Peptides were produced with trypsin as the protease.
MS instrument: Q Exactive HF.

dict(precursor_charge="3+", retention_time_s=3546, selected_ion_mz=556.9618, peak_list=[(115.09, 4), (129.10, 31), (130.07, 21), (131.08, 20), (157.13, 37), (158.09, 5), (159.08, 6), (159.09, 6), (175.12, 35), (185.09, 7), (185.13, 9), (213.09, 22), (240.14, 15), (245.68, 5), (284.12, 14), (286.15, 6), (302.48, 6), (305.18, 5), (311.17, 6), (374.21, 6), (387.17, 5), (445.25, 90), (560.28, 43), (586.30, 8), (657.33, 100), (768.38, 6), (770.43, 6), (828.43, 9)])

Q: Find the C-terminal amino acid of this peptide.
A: The residue is arginine (R).

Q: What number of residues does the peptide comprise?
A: Number of residues: 15.

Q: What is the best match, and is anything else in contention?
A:
* AIEKEWAALPDAAQR	very strong

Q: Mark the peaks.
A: 157.13 is a2; 158.09 is y1-NH3; 159.09 is immonium W; 175.12 is y1; 185.09 is internal PD-CO; 185.13 is b2; 213.09 is internal PD; 284.12 is internal PDA; 286.15 is y2-NH3; 374.21 is y3; 387.17 is internal EWA; 445.25 is y4; 560.28 is y5; 657.33 is y6; 828.43 is b7

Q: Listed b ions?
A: b2 and b7.